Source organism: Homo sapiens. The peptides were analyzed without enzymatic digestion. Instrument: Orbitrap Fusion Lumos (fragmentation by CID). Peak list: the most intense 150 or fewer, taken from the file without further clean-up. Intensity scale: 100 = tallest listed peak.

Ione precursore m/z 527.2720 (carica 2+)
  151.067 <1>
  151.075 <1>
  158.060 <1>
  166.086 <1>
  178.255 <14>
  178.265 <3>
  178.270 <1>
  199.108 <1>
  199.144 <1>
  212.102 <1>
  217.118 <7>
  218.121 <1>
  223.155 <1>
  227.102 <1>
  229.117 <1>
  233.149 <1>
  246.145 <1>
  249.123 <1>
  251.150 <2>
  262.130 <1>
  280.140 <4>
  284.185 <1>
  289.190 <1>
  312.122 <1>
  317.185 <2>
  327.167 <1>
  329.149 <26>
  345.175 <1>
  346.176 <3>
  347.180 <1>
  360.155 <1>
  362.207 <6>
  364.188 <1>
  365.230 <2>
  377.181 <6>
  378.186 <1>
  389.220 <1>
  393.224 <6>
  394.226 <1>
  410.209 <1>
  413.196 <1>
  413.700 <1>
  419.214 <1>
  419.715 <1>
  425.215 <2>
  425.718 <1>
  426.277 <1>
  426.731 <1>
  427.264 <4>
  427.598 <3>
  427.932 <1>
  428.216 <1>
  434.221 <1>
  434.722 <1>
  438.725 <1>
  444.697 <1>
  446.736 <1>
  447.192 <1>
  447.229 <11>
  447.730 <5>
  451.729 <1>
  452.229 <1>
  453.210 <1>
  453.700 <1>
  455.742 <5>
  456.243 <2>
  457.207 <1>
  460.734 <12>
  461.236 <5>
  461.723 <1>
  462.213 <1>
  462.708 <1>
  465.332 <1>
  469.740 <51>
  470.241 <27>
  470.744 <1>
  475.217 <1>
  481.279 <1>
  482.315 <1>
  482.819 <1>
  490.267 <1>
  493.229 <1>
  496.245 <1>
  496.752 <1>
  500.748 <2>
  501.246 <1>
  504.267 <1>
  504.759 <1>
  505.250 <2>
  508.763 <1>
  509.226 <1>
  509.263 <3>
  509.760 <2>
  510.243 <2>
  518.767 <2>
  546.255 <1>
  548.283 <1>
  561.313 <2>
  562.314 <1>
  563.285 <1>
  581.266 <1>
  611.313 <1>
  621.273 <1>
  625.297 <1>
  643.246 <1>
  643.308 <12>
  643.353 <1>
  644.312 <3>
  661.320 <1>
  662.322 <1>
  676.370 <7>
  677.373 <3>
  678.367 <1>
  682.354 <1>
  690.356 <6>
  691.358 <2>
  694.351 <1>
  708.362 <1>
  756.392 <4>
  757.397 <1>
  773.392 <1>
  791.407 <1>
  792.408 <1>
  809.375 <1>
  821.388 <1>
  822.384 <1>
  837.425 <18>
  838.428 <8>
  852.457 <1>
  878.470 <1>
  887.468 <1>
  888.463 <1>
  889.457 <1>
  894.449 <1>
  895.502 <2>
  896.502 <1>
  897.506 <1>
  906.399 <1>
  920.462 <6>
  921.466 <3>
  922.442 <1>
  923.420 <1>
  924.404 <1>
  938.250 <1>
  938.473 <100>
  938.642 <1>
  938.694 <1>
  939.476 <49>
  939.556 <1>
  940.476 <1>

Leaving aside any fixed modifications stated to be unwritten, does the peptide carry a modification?
Negative.

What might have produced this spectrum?
AAHLPAEFTP, probability 99%

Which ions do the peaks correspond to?
199.11 [y2-H2O]; 217.12 [y2]; 218.12 [y2 isotope]; 223.16 [internal HL-CO]; 249.12 [internal FT]; 251.15 [internal HL]; 262.13 [b3-H2O]; 280.14 [b3]; 346.18 [y3-H2O]; 347.18 [y3-H2O isotope]; 364.19 [y3]; 365.23 [a4]; 393.22 [b4]; 394.23 [b4 isotope]; 410.21 [b8-H2O++]; 419.21 [b8++]; 419.72 [b8++ isotope]; 447.23 [y8-H2O++]; 447.73 [y8-H2O++ isotope]; 460.73 [b9-H2O++]; 461.24 [b9-H2O++ isotope]; 469.74 [b9++]; 470.24 [b9++ isotope]; 470.74 [b9++ 2nd isotope]; 475.22 [y4-H2O]; 493.23 [y4]; 546.26 [y5-H2O]; 561.31 [b6]; 562.31 [b6 isotope]; 643.31 [y6-H2O]; 644.31 [y6-H2O isotope]; 661.32 [y6]; 662.32 [y6 isotope]; 690.36 [b7]; 691.36 [b7 isotope]; 756.39 [y7-H2O]; 757.40 [y7-H2O isotope]; 837.43 [b8]; 838.43 [b8 isotope]; 920.46 [b9-H2O]; 921.47 [b9-H2O isotope]; 938.47 [b9]; 939.48 [b9 isotope]; 940.48 [b9 2nd isotope]